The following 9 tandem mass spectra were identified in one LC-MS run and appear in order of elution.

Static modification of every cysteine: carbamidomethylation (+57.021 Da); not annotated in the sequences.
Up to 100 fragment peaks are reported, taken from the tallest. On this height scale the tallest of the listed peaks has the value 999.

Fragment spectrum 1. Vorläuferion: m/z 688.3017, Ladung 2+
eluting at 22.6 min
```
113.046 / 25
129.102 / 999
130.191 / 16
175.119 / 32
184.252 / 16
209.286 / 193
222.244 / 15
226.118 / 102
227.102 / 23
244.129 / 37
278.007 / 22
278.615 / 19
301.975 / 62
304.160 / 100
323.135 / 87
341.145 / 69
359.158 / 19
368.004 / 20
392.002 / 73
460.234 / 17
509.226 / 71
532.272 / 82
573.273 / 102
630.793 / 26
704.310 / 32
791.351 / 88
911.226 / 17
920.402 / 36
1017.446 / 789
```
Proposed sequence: DDKPESGDVEER, 99%
Molecular formula: C54H86N16O26 | Intensity explained: 47% | Bond coverage: 9 of 11 | Precursor neutral mass: 1374.589 Da
Labelled peaks:
- y1, 175.119
- y2, 304.160
- y4, 532.272
- y6, 704.310
- y7, 791.351
- y8, 920.402
- y9, 1017.446
- y9 2+, 509.226
- y10 2+, 573.273
- y11 2+, 630.793
- b3, 359.158
- b3-H2O, 341.145
- int(PE), 227.102
- int(DK), 244.129

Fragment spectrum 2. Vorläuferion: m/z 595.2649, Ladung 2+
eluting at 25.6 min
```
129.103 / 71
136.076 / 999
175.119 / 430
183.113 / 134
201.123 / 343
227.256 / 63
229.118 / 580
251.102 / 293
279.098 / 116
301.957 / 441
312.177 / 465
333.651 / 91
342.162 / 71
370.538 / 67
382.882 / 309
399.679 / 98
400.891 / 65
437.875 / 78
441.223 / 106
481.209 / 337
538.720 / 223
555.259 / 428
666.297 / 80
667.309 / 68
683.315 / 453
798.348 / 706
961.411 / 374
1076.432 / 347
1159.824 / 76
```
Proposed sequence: LDYDQNEHR, 99%
Molecular formula: C49H72N16O19 | Intensity explained: 83% | Bond coverage: 8 of 8 | Precursor neutral mass: 1188.515 Da
Labelled peaks:
- y1, 175.119
- y2, 312.177
- y3, 441.223
- y4, 555.259
- y5, 683.315
- y5 2+, 342.162
- y6, 798.348
- y6 2+, 399.679
- y7, 961.411
- y7 2+, 481.209
- y8, 1076.432
- y8 2+, 538.720
- b2, 229.118
- y5-NH3, 666.297
- y5-NH3 2+, 333.651
- a2, 201.123
- int(DY-CO), 251.102
- int(DY), 279.098
- imm Y, 136.076

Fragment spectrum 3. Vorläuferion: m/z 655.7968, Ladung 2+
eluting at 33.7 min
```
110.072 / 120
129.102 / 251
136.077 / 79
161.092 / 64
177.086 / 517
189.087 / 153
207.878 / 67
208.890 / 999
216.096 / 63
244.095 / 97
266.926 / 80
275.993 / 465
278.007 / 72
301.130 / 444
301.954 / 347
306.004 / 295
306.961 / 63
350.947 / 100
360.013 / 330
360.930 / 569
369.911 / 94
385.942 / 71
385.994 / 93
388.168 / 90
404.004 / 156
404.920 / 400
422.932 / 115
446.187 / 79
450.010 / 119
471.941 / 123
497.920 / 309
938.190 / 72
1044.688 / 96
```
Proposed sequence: YHSLSTTDQTSA, 90%
Molecular formula: C54H83N15O23 | Intensity explained: 18% | Bond coverage: 3 of 11 | Precursor neutral mass: 1309.579 Da
Labelled peaks:
- y2, 177.086
- b2, 301.130
- b3, 388.168
- imm H, 110.072
- imm Y, 136.077

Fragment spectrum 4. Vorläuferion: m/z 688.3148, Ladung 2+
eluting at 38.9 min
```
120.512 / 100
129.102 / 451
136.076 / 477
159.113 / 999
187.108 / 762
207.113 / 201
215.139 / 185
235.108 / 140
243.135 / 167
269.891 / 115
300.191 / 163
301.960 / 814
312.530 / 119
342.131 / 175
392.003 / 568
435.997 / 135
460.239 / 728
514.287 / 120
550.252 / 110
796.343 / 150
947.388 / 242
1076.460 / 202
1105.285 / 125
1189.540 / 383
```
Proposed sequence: SVLENDEEPTKD, 90%
Molecular formula: C56H90N14O26 | Intensity explained: 43% | Bond coverage: 4 of 11 | Precursor neutral mass: 1374.615 Da
Labelled peaks:
- y4, 460.239
- y8, 947.388
- b2, 187.108
- b3, 300.191
- a2, 159.113
- int(LE-CO), 215.139
- int(LE), 243.135

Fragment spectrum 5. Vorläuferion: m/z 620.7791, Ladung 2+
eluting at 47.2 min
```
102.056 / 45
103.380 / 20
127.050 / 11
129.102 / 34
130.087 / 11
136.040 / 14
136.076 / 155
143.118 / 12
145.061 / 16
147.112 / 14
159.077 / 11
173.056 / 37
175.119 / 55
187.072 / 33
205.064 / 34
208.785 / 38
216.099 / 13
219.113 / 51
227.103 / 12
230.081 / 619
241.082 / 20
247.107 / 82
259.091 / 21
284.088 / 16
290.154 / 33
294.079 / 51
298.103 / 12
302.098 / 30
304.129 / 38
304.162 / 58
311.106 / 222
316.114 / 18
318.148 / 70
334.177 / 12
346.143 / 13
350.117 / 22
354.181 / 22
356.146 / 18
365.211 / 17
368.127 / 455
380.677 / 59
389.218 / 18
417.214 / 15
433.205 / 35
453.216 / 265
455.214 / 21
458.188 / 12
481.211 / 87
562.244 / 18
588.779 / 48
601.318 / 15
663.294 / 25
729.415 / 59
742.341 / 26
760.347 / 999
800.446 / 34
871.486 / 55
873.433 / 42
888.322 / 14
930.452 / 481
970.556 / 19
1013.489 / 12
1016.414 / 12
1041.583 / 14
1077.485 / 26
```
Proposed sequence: YM[Oxidation]GLPTEEER, 99%
Molecular formula: C52H81N13O20S | Intensity explained: 70% | Bond coverage: 9 of 9 | Precursor neutral mass: 1239.544 Da
Labelled peaks:
- y1, 175.119
- y2, 304.162
- y3, 433.205
- y4, 562.244
- y5, 663.294
- y6, 760.347
- y6 2+, 380.677
- y7, 873.433
- y8, 930.452
- y9, 1077.485
- b2, 311.106
- b3, 368.127
- b4, 481.211
- y6-H2O, 742.341
- y9-CH4SO, 1013.489
- b2-CH4SO, 247.107
- b3-CH4SO, 304.129
- b3-H2O, 350.117
- b4-CH4SO, 417.214
- a4, 453.216
- prec-CH4SO 2+, 588.779
- int(M[Oxidation]G), 205.064
- int(EE-H2O), 241.082
- int(EE), 259.091
- int(M[Oxidation]GL), 318.148
- imm E, 102.056
- imm Y, 136.076
Apparently also in the isolation window: DGEEGEEAAVAAPEEVKK, 3+, precursor 619.96. Ions: y1 147.112, b2 173.056, b3 302.098, y6 729.415, y7 800.446, y8 871.486, b9 888.322, y9 970.556

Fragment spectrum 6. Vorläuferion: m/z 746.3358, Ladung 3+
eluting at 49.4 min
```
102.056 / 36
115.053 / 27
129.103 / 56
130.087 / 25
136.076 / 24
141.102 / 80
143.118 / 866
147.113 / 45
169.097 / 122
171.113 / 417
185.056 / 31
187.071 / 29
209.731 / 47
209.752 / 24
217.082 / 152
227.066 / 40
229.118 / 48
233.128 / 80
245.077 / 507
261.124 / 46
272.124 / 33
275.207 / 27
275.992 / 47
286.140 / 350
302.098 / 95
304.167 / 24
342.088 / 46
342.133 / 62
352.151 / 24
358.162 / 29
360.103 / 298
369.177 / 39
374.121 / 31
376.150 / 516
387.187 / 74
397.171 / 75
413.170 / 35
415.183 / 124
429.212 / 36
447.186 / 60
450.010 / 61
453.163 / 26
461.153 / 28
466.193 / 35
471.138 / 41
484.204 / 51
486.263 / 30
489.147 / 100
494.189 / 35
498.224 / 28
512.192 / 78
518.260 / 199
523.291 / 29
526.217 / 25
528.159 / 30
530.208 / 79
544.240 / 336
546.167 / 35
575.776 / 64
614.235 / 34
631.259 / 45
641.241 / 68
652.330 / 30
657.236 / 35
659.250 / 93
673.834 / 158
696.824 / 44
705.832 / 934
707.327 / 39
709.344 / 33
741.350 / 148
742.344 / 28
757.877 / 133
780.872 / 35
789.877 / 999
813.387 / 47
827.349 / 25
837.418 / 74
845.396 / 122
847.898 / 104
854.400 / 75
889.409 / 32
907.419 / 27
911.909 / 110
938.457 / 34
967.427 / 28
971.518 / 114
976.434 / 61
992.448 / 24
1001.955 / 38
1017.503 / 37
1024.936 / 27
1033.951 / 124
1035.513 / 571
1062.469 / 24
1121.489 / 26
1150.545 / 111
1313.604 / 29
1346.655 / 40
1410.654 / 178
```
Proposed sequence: GLDEDEPAPYDPTGQEM[Oxidation]TKK, 99%
Molecular formula: C94H145N23O38S | Intensity explained: 86% | Bond coverage: 16 of 19 | Precursor neutral mass: 2235.986 Da
Labelled peaks:
- y1, 147.113
- y2, 275.207
- y4, 523.291
- y5, 652.330
- y7, 837.418
- y8, 938.457
- y9, 1035.513
- y9 2+, 518.260
- y10, 1150.545
- y10 2+, 575.776
- y11, 1313.604
- y12, 1410.654
- y12 2+, 705.832
- y13 2+, 741.350
- y14 2+, 789.877
- y15 2+, 854.400
- y16 2+, 911.909
- y17 2+, 976.434
- y18 2+, 1033.951
- b2, 171.113
- b3, 286.140
- b4, 415.183
- b5, 530.208
- b6, 659.250
- b8, 827.349
- y1-H2O, 129.103
- y1-NH3, 130.087
- y9-CH4SO, 971.518
- y9-H2O, 1017.503
- y9-CH4SO 2+, 486.263
- y12-CH4SO, 1346.655
- y12-CH4SO 2+, 673.834
- y12-H2O 2+, 696.824
- y14-CH4SO 2+, 757.877
- y14-H2O 2+, 780.872
- y15-H2O 2+, 845.396
- y17-H2O 2+, 967.427
- y18-H2O 2+, 1024.936
- b4-H2O, 397.171
- b6-H2O, 641.241
- a2, 143.118
- a4, 387.187
- a6, 631.259
- int(PA-CO), 141.102
- int(PA), 169.097
- int(DE-CO), 217.082
- int(DE-H2O), 227.066
- int(LD), 229.118
- int(PY-CO), 233.128
- int(DE), 245.077
- int(PY), 261.124
- int(LDE), 358.162
- int(DED), 360.103
- int(EDE), 374.121
- int(PYD), 376.150
- int(DEPA), 413.170
- int(PAPY), 429.212
- int(APYD), 447.186
- int(DEDE), 489.147
- int(PAPYD), 544.240
- imm E, 102.056
- imm Y, 136.076

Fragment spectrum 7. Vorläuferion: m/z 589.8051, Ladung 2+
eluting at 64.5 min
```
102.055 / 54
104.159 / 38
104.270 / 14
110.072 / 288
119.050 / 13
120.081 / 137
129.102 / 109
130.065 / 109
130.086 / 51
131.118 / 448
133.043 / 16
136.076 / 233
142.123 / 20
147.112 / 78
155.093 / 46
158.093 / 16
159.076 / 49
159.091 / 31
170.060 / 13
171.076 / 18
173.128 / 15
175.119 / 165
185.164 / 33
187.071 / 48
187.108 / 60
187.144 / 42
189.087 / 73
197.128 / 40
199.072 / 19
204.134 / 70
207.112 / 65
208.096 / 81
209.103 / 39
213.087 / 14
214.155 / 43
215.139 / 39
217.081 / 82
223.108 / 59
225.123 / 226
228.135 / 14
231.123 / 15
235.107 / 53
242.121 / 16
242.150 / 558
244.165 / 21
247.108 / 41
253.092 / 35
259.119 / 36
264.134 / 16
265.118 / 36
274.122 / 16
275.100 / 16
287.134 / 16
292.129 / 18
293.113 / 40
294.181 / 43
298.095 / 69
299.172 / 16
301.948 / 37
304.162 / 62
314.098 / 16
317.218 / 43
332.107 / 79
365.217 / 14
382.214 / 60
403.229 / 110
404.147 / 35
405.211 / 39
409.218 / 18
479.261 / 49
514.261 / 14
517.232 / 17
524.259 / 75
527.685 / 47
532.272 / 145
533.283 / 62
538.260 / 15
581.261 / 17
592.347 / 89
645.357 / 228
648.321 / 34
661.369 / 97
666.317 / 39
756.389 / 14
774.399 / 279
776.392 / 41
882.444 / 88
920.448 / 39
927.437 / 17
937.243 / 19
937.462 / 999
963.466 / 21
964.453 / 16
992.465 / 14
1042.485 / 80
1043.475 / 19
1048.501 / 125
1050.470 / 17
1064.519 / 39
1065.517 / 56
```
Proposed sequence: LQYELEVER, 99%
Molecular formula: C52H83N13O18 | Intensity explained: 50% | Bond coverage: 8 of 8 | Precursor neutral mass: 1177.596 Da
Labelled peaks:
- y1, 175.119
- y2, 304.162
- y3, 403.229
- y4, 532.272
- y5, 645.357
- y6, 774.399
- y7, 937.462
- y8, 1065.517
- b2, 242.150
- b3, 405.211
- b6, 776.392
- y1-NH3, 158.093
- y2-NH3, 287.134
- y4-H2O, 514.261
- y6-H2O, 756.389
- y7-NH3, 920.448
- y8-NH3, 1048.501
- y8-H2O 2+, 524.259
- b2-NH3, 225.123
- b4-NH3, 517.232
- a2, 214.155
- int(QY-CO), 264.134
- int(YE-CO), 265.118
- int(YE-H2O), 275.100
- int(QY), 292.129
- int(YE), 293.113
- imm E, 102.055
- imm Y, 136.076

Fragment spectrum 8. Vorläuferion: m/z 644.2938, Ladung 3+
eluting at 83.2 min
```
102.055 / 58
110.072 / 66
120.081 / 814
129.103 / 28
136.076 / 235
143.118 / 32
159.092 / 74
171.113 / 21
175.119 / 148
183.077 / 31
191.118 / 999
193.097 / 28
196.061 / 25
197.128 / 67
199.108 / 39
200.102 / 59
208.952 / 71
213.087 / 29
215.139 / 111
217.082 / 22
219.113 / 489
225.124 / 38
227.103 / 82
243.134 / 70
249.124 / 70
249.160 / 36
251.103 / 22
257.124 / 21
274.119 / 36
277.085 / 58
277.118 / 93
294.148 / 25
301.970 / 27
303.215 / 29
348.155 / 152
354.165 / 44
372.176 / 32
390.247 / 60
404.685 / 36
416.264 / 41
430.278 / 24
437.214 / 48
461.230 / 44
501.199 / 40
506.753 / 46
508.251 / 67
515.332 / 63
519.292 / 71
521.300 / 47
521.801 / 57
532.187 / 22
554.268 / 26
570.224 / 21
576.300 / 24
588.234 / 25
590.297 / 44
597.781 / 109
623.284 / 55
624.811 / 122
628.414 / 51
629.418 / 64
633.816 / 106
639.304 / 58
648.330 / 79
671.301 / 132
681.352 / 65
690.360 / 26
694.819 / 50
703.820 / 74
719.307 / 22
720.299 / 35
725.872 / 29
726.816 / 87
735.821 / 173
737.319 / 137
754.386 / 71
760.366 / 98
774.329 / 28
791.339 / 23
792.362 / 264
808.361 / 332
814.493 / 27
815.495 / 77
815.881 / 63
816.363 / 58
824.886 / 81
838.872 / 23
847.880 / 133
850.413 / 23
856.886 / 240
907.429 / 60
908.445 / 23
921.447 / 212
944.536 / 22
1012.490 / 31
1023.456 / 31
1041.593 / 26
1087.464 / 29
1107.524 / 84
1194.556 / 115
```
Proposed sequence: AFELEM[Oxidation]SWICEESKR, 99%
Molecular formula: C83H127N21O28S2 | Intensity explained: 69% | Bond coverage: 13 of 14 | Precursor neutral mass: 1929.860 Da
Labelled peaks:
- y1, 175.119
- y2, 303.215
- y3, 390.247
- y4, 519.292
- y5, 648.330
- y6, 808.361
- y6 2+, 404.685
- y7, 921.447
- y7 2+, 461.230
- y8, 1107.524
- y8 2+, 554.268
- y9, 1194.556
- y9 2+, 597.781
- y10 2+, 671.301
- y11 2+, 735.821
- y12 2+, 792.362
- y13 2+, 856.886
- b2, 219.113
- b3, 348.155
- b6, 737.319
- y6-NH3, 791.339
- y10-CH4SO 2+, 639.304
- y11-CH4SO 2+, 703.820
- y11-H2O 2+, 726.816
- y12-CH4SO 2+, 760.366
- y13-CH4SO 2+, 824.886
- y13-H2O 2+, 847.880
- b6-H2O, 719.307
- a2, 191.118
- int(EL-CO), 215.139
- int(ES), 217.082
- int(EL-H2O), 225.124
- int(EL), 243.134
- int(FE-CO), 249.124
- int(SW), 274.119
- int(EM[Oxidation]), 277.085
- int(FE), 277.118
- int(ELE-H2O), 354.165
- int(ELE), 372.176
- imm E, 102.055
- imm F, 120.081
- imm W, 159.092

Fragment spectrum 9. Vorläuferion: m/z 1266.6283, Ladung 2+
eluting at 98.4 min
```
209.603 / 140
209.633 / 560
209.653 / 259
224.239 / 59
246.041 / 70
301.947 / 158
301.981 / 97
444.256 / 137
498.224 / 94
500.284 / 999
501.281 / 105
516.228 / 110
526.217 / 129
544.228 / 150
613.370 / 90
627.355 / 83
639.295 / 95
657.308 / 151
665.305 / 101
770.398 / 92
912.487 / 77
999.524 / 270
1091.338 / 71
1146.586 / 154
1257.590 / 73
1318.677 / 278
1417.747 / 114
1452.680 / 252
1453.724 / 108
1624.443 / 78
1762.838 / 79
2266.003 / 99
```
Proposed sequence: EEDGILIDTEVTAFSNGQLPQQK, 90%
Molecular formula: C109H174N28O41 | Intensity explained: 52% | Bond coverage: 10 of 22 | Precursor neutral mass: 2531.242 Da
Labelled peaks:
- y4, 500.284
- y5, 613.370
- y8, 912.487
- y9, 999.524
- y10, 1146.586
- y12, 1318.677
- y13, 1417.747
- y16, 1762.838
- b5, 544.228
- b6, 657.308
- b7, 770.398
- b5-H2O, 526.217
- b6-H2O, 639.295
- a5, 516.228

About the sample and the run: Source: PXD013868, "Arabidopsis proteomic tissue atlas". Organism: Arabidopsis thaliana. Recorded for this sample: strain: Columbia-0; genotype: wild type. The protein sample was treated with trypsin for digestion. MS/MS on Q Exactive HF, fragmentation by HCD.